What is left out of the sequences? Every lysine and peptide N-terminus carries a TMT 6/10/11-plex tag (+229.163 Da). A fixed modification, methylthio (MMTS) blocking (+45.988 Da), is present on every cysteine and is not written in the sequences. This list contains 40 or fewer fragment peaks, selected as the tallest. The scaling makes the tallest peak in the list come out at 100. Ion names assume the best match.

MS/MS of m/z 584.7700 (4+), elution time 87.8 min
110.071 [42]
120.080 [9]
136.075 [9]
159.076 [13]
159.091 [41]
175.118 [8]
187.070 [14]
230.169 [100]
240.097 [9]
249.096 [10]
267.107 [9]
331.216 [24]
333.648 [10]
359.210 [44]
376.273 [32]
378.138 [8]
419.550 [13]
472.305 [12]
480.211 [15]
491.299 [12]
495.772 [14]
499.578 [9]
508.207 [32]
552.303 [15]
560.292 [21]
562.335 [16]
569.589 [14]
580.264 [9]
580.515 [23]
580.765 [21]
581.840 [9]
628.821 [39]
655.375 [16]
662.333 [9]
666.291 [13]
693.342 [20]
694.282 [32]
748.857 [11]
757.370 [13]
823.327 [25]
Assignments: 376.273 is y1 +K, 495.772 is y6^2+, 560.292 is y7^2+ +E, 628.821 is y8^2+ +H, 419.550 is y8^3+, 693.342 is y9^2+ +E, 757.370 is y10^2+ +Q, 359.210 is b1 +E, 508.207 is b2 +C, 694.282 is b3 +W, 823.327 is b4 +E, 748.857 is y10-NH3^2+, 331.216 is a1, 480.211 is a2, 666.291 is a3, 580.264 is precursor-H2O^4+, 580.515 is precursor-NH3^4+, 249.096 is internal-EH-H2O, 267.107 is internal-EH, 110.071 is imm(H), 159.091 is imm(W), 230.169 is intact tag, 580.765 is precursor-NH3^4+ 13C
Matches:
1) ECWEQEHEEREAEK (confident, 99%)
PTMs: only the fixed ones
Theoretical neutral mass: 2335.0615 Da
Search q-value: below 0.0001
Measured neutral mass: 2335.051 Da

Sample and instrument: The study covers Mus musculus and Rattus norvegicus. Protease: trypsin. Data acquired on Q Exactive HF.